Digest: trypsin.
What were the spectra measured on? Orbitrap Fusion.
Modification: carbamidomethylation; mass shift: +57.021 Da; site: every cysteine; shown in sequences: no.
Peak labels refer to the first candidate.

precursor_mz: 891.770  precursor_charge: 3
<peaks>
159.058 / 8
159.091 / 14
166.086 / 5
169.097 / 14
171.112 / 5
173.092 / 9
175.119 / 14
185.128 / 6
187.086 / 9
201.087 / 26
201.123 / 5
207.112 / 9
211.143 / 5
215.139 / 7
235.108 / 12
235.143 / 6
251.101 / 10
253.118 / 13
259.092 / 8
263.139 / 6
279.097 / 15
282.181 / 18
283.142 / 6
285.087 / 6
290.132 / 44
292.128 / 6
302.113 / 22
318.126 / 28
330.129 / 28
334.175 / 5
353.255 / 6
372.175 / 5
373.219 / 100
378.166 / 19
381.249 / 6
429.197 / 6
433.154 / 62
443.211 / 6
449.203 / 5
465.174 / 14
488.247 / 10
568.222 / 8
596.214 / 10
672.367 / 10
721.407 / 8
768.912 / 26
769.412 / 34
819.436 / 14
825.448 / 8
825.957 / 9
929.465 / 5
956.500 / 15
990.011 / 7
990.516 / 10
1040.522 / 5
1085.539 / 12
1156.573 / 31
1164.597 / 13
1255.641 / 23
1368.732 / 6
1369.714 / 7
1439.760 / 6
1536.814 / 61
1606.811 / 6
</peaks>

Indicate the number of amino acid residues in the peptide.
Its length is 23 residues.

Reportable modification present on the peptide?
The answer is no.

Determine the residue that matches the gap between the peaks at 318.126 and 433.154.
gap=115.028; residue=aspartate (D); residue mass=115.027

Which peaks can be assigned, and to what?
mz,ion
175.119,y1 +R
373.219,y3 +PT
488.247,y4 +D
672.367,y6 +AI
819.436,y7 +F
956.500,y8 +H
1085.539,y9 +E
1156.573,y10 +A
1255.641,y11 +V
1368.732,y12 +L
1439.760,y13 +A
1536.814,y14 +P
768.912,y14²⁺
825.448,y15²⁺ +L
990.011,y18²⁺ +AEE
318.126,b2 +MW
433.154,b3 +D
596.214,b4 +Y
290.132,a2
568.222,a4
169.097,int(PA)
171.112,int(VA)
173.092,int(AE-CO)
185.128,int(AL)
201.087,int(AE)
211.143,int(LP)
235.143,int(YV-CO)
251.101,int(DY-CO)
259.092,int(EE)
263.139,int(YV)
279.097,int(DY)
282.181,int(LPA)
302.113,int(WD)
330.129,int(AEE)
334.175,int(YVA)
372.175,int(EEL)
378.166,int(DYV)
381.249,int(PALV)
429.197,int(VAEE)
443.211,int(AEEL)
449.203,int(DYVA)
465.174,int(WDY)
159.091,Imm-W
769.412,y14²⁺ 13C
990.516,y18²⁺ 13C

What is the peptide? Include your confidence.
* MWDYVAEELPALVAEHFAIDPTR (confident)

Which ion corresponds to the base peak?
m/z: 373.219 | Ion: y3 | Description: the last 3 residues (PTR), charge 1+